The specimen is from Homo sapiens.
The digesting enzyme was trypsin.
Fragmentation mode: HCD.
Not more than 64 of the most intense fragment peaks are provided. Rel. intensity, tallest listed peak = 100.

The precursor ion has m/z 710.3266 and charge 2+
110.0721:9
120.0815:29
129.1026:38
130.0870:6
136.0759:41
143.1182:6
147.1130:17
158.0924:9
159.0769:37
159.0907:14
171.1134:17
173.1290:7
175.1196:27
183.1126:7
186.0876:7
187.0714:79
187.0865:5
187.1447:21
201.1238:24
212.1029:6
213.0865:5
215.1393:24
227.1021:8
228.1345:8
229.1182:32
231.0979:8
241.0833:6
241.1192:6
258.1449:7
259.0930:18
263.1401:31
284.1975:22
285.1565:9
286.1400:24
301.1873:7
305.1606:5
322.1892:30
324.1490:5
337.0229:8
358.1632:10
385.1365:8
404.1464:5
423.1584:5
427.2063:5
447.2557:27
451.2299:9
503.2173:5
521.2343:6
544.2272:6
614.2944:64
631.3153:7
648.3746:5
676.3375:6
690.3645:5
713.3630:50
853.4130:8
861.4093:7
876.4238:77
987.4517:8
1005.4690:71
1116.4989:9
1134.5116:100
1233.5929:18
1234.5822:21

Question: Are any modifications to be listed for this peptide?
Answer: Yes. To be listed: deamidation on N1.

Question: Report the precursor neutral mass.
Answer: Evaluating 2 × (m/z − 1.00728) gives 1418.639 Da.

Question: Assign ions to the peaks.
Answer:
| m/z | ion |
|---|---|
| 120.0815 | imm F |
| 136.0759 | imm Y |
| 143.1182 | internal AV-CO |
| 158.0924 | y1-NH3 |
| 159.0769 | a2 |
| 171.1134 | internal AV |
| 175.1196 | y1 |
| 187.0714 | b2 |
| 201.1238 | internal VE-CO |
| 229.1182 | internal VE |
| 231.0979 | internal EE-CO |
| 241.0833 | internal EE-H2O |
| 258.1449 | a3 |
| 259.0930 | internal EE |
| 263.1401 | internal YV |
| 286.1400 | b3 |
| 305.1606 | y2-NH3 |
| 322.1892 | y2 |
| 358.1632 | internal VEE |
| 451.2299 | y3 |
| 544.2272 | b5 |
| 614.2944 | y4 |
| 713.3630 | y5 |
| 876.4238 | y6 |
| 987.4517 | y7-H2O |
| 1005.4690 | y7 |
| 1116.4989 | y8-H2O |
| 1134.5116 | y8 |
| 1233.5929 | y9 |

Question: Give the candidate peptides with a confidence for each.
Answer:
* N(+0.98)AVEEYVYEFR	99%

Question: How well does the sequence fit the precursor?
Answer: m/z (calc) = 710.3250; error = +2.3 ppm.